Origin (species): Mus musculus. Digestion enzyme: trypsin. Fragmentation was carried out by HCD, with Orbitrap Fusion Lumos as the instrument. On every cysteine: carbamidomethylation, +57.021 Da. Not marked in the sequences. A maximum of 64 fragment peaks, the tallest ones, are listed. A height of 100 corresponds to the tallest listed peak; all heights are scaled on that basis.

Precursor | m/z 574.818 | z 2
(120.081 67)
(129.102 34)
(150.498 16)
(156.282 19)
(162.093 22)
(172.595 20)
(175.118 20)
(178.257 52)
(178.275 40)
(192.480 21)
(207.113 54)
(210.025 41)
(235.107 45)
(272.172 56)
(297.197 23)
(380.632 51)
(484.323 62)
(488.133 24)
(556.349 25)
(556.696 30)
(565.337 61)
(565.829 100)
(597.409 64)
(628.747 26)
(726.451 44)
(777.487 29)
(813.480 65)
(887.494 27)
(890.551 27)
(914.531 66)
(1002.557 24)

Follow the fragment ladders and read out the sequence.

Precursor neutral mass is 1147.621 Da (m/z 574.818, charge state 2+).

Beginning at water plus a proton (19.018), read the y ions from the C-terminus:
y1 175.118: +156.100 = R
y2 272.172: +97.054 = P
y4 484.323: +212.151 = a gap that fits L/I + V (order open)
y5 597.409: +113.086 = L/I
y6 726.451: +129.042 = E
y7 813.480: +87.029 = S
y8 914.531: +101.051 = T
From the last y ion to the whole peptide (MH+): 234.10 = a gap that fits A + Y, or F + S, or H + P (order open)

Result: <234.10>TSEL<212.151>PR, incomplete where a mass is shown. I and L are not distinguished.

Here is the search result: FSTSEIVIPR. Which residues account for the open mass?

FS weighs 234.100, for the gap of 234.10.
VI weighs 212.152, for the gap of 212.151.
The peptide's calculated mass is 1147.624 Da.

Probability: 99%
Peak identities:
175.118 y1
272.172 y2
484.323 y4
597.409 y5
726.451 y6
813.480 y7
914.531 y8
235.107 b2
207.113 a2
120.081 F immonium